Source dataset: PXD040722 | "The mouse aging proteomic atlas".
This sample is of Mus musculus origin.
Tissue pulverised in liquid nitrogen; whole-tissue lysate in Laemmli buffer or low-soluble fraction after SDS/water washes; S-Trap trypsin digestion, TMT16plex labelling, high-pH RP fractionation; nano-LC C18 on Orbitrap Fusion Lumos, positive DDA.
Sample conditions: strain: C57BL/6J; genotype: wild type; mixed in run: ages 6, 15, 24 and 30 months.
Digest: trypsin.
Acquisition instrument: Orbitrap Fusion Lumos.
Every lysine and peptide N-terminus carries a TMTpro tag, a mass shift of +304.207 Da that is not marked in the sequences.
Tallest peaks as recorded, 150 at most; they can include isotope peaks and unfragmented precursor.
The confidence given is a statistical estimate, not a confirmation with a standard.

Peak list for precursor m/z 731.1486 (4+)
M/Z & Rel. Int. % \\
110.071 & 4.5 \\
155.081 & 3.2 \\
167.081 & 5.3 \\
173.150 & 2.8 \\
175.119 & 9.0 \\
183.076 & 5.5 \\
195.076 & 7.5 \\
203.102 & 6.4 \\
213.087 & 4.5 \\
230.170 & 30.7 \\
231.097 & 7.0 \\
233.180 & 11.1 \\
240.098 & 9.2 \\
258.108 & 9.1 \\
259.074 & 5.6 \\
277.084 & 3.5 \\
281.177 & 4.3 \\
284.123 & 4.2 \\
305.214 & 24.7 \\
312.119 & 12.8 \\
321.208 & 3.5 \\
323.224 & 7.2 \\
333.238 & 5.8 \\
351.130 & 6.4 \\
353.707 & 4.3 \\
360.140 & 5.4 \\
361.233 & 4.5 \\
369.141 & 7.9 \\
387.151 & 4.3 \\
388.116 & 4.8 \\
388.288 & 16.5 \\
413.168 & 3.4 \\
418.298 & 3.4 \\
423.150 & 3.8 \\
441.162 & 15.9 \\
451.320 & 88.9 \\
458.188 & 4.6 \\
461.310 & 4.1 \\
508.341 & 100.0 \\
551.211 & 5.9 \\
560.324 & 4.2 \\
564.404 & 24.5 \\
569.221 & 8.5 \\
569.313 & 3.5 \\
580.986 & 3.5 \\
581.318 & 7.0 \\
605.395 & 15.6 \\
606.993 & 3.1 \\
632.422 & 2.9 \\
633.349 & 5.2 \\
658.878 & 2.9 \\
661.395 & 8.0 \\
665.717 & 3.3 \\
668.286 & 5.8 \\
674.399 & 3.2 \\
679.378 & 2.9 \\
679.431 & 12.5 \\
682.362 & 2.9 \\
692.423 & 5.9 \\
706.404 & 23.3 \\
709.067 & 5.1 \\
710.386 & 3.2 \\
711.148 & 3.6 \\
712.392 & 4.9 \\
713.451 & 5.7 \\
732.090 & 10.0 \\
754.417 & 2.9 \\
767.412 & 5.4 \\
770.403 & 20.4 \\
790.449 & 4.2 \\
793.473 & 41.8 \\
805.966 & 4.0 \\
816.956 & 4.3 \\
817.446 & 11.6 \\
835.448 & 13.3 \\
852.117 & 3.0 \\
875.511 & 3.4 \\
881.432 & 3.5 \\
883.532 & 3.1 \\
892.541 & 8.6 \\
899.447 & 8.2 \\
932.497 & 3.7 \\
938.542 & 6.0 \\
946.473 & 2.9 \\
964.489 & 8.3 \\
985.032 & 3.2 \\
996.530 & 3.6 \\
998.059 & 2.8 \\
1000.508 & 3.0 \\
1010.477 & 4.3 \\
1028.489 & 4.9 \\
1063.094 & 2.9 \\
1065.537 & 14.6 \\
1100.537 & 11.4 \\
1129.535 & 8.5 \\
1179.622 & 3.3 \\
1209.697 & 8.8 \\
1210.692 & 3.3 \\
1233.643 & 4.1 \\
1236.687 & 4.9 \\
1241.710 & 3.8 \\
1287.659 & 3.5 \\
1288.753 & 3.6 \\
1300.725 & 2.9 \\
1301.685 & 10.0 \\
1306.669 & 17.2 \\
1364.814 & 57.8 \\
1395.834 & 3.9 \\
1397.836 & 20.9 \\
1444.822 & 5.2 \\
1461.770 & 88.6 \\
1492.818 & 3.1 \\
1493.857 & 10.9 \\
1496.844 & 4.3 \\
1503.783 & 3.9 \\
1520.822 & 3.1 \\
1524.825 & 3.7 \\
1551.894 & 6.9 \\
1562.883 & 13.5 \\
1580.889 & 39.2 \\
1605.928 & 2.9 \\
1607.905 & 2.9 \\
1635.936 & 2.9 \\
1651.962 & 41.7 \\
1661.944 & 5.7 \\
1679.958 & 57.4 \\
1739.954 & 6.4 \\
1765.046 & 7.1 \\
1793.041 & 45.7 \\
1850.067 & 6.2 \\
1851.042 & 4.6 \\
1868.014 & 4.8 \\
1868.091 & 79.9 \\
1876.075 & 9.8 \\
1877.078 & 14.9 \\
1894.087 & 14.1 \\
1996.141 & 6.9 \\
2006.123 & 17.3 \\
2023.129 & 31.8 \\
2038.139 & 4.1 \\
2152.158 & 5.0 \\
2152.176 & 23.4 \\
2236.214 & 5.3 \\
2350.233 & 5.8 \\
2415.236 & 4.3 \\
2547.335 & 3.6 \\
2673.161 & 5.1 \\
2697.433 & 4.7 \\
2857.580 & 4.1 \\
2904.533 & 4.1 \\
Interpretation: RAEVGKDESVITEEM(ox)N(deam)GK
Estimated confidence: secure
Other contenders: none close
Mods: oxidation on M15 and deamidation on N16
Precursor error: +0.7 ppm
Share of listed intensity explained: 46%
Backbone bonds with an ion: 11 of 17
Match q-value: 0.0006
From protein: Band 4.1-like protein 2 (Epb41l2, O70318)
Protein's organism: Mus musculus
Identified fragments:
int TE-CO: 203.102
int TE-H2O: 213.087
int TE: 231.097
int EM(ox)-H2O: 259.074
int EM(ox): 277.084
whole tag: 305.214
int TEE: 360.140
y1+: 451.320
y2+: 508.341
b3+: 661.395
b7-NH3++: 674.399
y4-CH4SO+: 706.404
y4+: 770.403
y5-CH4SO+: 835.448
y5-H2O+: 881.432
y5+: 899.447
b12-H2O++: 938.542
y6-CH4SO+: 964.489
y6-H2O+: 1010.477
y6+: 1028.489
y7-CH4SO+: 1065.537
y7+: 1129.535
b7+: 1364.814
b8+: 1493.857
b9-H2O+: 1562.883
b9+: 1580.889
a10+: 1651.962
b10-H2O+: 1661.944
b10+: 1679.958
a11+: 1765.046
b11+: 1793.041
b12-H2O+: 1876.075
b12-NH3+: 1877.078
b12+: 1894.087
b13+: 2023.129
b14+: 2152.176
b16-CH4SO+: 2350.233